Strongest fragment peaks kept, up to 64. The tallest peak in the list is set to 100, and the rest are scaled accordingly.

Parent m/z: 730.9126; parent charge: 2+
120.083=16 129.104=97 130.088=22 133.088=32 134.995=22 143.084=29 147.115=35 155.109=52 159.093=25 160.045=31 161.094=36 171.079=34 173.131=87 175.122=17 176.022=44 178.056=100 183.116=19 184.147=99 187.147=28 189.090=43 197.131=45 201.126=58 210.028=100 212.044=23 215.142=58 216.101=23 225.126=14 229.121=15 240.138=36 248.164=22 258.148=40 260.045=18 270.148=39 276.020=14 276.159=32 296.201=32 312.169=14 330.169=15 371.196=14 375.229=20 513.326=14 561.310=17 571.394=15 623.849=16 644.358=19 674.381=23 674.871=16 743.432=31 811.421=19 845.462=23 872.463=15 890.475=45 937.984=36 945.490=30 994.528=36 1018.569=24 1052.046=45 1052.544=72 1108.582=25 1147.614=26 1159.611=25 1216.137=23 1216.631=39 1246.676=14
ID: LTVEKSELWVEK - fairly high
Mods: none | Elemental formula: C67H109N15O21 | Theoretical neutral mass: 1459.7922 Da | Intensity explained: 28% | Bond coverage: 8 of 11 | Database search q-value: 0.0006 | Protein: Inositol 1,4,5-trisphosphate-gated calcium channel ITPR2 (Itpr2, Q9Z329) | Residues: 1121-1132 | Protein's organism: Mus musculus | Residues the ladder does not order: L1-T2, S6-L8
What each peak is: 129.104 is y1-H2O; 215.142 is b2; 197.131 is b2-H2O; 890.475 is y7; 258.148 is y2-H2O; 147.115 is y1; 296.201 is b3-H2O; 276.159 is y2; 187.147 is a2; 1147.614 is y9; 159.093 is immonium W; 1018.569 is y8; 130.088 is y1-NH3; 375.229 is y3; 561.310 is y4; 623.849 is y10(2+); 872.463 is y7-H2O; 330.169 is internal TVE; 1246.676 is y10

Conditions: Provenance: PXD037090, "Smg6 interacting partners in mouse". Sample origin: Mus musculus. Experimental condition: material: testis lysate; treatment: immunoprecipitation with anti-SMG7. Protein digestion was performed with trypsin. The instrument in this experiment was LTQ Orbitrap Elite; ions were fragmented by HCD.